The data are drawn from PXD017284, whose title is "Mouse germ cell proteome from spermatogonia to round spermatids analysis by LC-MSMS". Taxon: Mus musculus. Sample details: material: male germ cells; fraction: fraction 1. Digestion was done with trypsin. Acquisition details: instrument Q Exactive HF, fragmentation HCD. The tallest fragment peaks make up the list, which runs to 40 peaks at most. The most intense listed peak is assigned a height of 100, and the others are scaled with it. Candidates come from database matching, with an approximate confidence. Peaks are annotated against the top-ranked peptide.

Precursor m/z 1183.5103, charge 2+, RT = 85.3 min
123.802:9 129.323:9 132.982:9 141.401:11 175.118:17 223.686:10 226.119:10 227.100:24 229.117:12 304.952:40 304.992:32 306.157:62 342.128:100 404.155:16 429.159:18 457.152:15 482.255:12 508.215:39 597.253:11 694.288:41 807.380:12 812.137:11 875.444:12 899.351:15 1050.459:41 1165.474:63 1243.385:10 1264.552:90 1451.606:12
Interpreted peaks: 342.128 [int. DPE]; 1264.552 [y(10)]; 1165.474 [y(9)]; 306.157 [y(2)]; 694.288 [y(5)]; 1050.459 [y(8)]; 508.215 [y(4)]; 227.100 [int. PE]; 429.159 [int. PEDS]; 175.118 [y(1)]; 404.155 [y(3)-NH3]; 457.152 [int. DPED]; 229.117 [int. ID]; 807.380 [y(6)]
Peptide: C(+57.02)VIDPEDSSVVDNELWSDMR 90%
Modified residues: carbamidomethylation on C1
Chemical formula: C98H152N26O38S2
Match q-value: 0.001
Protein match: Pericentriolar material 1 protein (Pcm1, Q9R0L6)
Neutral mass: 2365.006 Da
Order not fixed by the main ion series: C1-V10, N13-E14, S17-D18